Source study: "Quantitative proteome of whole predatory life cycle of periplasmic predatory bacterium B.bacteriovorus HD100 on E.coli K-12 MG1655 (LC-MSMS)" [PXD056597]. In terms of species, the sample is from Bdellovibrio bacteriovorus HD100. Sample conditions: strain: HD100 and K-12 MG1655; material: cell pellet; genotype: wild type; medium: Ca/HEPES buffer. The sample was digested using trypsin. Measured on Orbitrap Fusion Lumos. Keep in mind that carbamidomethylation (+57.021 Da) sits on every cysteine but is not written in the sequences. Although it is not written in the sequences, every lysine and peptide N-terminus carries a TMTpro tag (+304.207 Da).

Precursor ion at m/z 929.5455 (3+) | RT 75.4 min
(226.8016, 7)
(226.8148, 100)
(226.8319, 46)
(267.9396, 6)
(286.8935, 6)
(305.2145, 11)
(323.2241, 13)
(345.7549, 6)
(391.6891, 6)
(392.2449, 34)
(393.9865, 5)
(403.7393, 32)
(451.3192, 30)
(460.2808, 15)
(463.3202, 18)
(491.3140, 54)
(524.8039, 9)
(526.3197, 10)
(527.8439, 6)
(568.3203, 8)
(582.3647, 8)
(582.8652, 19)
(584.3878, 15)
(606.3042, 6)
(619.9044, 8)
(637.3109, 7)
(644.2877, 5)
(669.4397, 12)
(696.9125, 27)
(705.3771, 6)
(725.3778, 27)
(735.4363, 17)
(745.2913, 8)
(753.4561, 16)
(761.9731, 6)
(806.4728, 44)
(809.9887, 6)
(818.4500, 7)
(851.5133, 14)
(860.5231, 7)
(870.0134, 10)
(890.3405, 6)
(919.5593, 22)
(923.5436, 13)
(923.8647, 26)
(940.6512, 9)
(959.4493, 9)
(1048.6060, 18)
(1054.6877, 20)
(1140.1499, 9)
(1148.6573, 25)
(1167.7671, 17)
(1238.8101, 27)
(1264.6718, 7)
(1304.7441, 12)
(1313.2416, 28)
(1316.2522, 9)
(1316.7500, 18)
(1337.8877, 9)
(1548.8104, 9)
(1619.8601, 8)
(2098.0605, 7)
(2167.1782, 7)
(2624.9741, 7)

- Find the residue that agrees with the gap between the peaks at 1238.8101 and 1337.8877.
  The difference is 99.0776, which corresponds to valine (V), residue mass 99.0684.

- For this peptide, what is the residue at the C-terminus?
  Lysine, symbol K.

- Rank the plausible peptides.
  SVPFALESENAVALNGKK (0.99)

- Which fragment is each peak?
  tag ion 305.2145, b1 392.2449, y1 451.3192, a2 463.3202, b2 491.3140, y4^2+ 527.8439, y5^2+ 584.3878, y6^2+ 619.9044, y7^2+ 669.4397, b4 735.4363, y9-17^2+ 753.4561, y9^2+ 761.9731, b5 806.4728, y11^2+ 870.0134, b6 919.5593, precursor-18^3+ 923.5436, precursor-17^3+ 923.8647, y3 940.6512, b7 1048.6060, y4 1054.6877, y16-17^2+ 1140.1499, y16^2+ 1148.6573, y5 1167.7671, y6 1238.8101, b9 1264.6718, y7 1337.8877, b12 1548.8104, b13 1619.8601